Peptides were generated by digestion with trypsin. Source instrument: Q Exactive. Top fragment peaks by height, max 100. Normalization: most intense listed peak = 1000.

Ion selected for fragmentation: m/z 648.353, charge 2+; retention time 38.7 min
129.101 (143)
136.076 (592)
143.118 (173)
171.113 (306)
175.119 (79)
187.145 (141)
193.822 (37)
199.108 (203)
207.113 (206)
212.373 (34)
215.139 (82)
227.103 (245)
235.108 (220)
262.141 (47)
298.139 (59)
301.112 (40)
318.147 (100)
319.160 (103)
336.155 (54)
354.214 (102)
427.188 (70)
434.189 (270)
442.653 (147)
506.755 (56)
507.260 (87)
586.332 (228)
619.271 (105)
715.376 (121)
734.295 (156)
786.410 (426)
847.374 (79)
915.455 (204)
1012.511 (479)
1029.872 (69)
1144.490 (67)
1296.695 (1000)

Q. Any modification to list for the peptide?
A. No reportable modification.

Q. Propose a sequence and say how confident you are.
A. VALPEAESGAPVR [almost certain, 99%]

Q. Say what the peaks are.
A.
a2: 143.118
b2: 171.113
y1: 175.119
int PEA: 298.139
y3-NH3: 354.214
y10++: 506.755
y6: 586.332
y7: 715.376
y8: 786.410
y9: 915.455
y10: 1012.511